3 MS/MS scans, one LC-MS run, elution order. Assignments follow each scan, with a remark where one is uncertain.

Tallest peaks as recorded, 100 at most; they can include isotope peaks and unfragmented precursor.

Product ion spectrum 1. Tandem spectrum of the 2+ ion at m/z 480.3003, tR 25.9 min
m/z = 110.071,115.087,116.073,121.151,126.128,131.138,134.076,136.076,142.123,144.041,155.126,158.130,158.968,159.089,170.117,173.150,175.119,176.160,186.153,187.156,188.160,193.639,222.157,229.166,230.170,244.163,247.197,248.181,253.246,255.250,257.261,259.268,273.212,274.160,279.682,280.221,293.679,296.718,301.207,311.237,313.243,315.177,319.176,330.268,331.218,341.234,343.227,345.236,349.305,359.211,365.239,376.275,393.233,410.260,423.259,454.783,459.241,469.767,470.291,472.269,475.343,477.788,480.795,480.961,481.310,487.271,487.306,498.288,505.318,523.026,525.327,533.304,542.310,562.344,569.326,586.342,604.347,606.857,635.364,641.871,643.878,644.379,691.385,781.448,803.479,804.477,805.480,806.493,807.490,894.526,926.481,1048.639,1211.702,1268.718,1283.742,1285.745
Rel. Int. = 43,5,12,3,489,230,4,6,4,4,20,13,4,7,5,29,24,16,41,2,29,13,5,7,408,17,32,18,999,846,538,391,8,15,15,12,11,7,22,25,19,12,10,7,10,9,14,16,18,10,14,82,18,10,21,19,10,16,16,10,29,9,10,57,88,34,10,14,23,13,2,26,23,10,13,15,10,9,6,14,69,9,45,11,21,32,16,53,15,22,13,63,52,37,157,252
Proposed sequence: unidentified
Precursor neutral mass: 958.586 Da

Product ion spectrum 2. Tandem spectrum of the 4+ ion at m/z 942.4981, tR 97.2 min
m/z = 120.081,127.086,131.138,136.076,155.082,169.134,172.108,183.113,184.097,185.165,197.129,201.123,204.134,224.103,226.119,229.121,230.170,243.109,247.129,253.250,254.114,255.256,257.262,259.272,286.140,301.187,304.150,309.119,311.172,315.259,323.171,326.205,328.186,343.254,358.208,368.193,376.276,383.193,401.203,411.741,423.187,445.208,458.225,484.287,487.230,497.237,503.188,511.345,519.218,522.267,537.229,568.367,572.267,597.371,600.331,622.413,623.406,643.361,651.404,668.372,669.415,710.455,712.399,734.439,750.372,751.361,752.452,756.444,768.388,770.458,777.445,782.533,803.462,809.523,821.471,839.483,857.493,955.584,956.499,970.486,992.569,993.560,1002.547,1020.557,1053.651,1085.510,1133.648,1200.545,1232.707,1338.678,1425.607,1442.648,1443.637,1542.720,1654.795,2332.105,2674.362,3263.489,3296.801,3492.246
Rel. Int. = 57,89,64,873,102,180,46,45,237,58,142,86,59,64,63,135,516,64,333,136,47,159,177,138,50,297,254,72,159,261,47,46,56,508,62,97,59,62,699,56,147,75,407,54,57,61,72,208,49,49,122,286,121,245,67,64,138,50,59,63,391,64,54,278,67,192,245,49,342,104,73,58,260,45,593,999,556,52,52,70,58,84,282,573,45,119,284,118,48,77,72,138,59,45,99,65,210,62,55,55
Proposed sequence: not identified
Precursor neutral mass: 3765.963 Da

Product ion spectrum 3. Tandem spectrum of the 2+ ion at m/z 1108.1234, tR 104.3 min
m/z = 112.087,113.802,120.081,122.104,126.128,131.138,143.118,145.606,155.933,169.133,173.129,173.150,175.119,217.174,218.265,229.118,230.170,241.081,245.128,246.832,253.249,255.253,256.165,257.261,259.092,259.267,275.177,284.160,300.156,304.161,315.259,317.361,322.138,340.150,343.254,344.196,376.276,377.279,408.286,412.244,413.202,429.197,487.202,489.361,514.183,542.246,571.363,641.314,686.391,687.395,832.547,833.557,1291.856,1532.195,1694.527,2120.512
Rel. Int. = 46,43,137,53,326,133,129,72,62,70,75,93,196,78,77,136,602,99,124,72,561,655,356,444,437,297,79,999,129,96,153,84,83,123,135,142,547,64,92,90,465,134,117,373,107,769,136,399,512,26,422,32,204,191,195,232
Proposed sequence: [+42.0106]-AGIEEVELLGSVGSPFVIK[+229.1629] [very likely]
Intensity explained: 49%
Precursor neutral mass: 2214.232 Da
Labelled peaks:
376.276: y1
489.361: y2
832.547: y5
284.160: b3
413.202: b4
542.246: b5
641.314: b6
256.165: a3
300.156: int(GIE)
344.196: int(PFV)
429.197: int(GIEE)
487.202: int(EEVE)
120.081: immonium F
230.170: cleaved tag
126.128: reporter
131.138: reporter
377.279: y1 M+1
833.557: y5 M+1

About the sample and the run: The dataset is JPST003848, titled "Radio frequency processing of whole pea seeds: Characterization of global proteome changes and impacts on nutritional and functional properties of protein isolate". The sample was obtained from Lathyrus oleraceus subsp. oleraceus. Conditions of this sample: material: seed protein isolate. Digestion of the proteins employed trypsin. Tandem mass spectra were obtained on Q Exactive.